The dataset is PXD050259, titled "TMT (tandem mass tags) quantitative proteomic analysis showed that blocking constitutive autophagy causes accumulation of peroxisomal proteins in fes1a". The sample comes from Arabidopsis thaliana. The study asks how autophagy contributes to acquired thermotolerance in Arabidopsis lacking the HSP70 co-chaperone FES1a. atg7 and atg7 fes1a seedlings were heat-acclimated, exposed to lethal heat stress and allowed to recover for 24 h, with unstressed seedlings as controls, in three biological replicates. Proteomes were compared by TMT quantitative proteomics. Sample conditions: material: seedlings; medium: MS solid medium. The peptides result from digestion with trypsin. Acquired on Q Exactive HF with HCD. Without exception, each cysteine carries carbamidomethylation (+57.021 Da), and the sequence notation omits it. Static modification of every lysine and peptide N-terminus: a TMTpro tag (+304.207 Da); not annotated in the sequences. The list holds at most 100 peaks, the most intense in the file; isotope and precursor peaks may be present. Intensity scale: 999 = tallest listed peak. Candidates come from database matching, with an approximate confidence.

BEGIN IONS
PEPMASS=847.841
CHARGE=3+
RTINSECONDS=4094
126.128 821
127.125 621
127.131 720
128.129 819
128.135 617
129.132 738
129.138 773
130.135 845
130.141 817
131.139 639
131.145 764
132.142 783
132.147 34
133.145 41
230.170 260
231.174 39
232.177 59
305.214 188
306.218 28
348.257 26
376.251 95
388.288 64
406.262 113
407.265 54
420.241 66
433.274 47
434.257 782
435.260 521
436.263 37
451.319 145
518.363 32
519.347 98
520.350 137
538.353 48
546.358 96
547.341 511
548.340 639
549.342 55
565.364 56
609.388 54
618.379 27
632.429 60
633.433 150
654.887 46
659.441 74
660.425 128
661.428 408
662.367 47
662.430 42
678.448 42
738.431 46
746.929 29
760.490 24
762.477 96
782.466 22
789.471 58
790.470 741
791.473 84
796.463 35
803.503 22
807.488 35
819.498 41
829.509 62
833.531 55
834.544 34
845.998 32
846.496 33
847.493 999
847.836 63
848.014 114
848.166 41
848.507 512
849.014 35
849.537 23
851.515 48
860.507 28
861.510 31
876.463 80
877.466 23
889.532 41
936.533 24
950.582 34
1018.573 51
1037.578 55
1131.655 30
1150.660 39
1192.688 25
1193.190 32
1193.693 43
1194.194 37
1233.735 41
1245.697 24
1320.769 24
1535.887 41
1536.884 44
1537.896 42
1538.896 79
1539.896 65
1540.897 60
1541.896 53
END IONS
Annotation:
* 451.319 = y1 +K
* 538.353 = y2 +S
* 609.388 = y3 +A
* 738.431 = y4 +E
* 851.515 = y5 +L
* 950.582 = y6 +V
* 1233.735 = y9 +PSV
* 420.241 = b1 +D
* 662.367 = b3 +IE
* 876.463 = b5 +VD
* 654.887 = b6++ +K
* 746.929 = b8++ +PS
* 796.463 = b9++ +V
* 845.998 = b10++ +V
* 1037.578 = b14-NH3++
* 847.836 = precursor+++
* 305.214 = tag ion
* 126.128 = tag reporter
* 127.125 = tag reporter
* 127.131 = tag reporter
* 128.129 = tag reporter
* 128.135 = tag reporter
* 129.132 = tag reporter
* 129.138 = tag reporter
* 130.135 = tag reporter
* 130.141 = tag reporter
* 131.139 = tag reporter
* 131.145 = tag reporter
* 132.142 = tag reporter
* 132.147 = tag reporter
* 133.145 = tag reporter
* 306.218 = tag ion isotope
* 846.496 = b10++ isotope
* 848.166 = precursor+++ isotope
* 877.466 = b5 isotope
Assignment: DIEVDKPSVVLEASK
Probability: 99%
Not ruled out: nothing close
Monoisotopic mass: 2540.4883 Da | Backbone bonds with an ion: 11 of 14 | Precursor neutral mass: 2540.501 Da | Order not shown by the fragments: I2-E3, V4-D5, P7-S8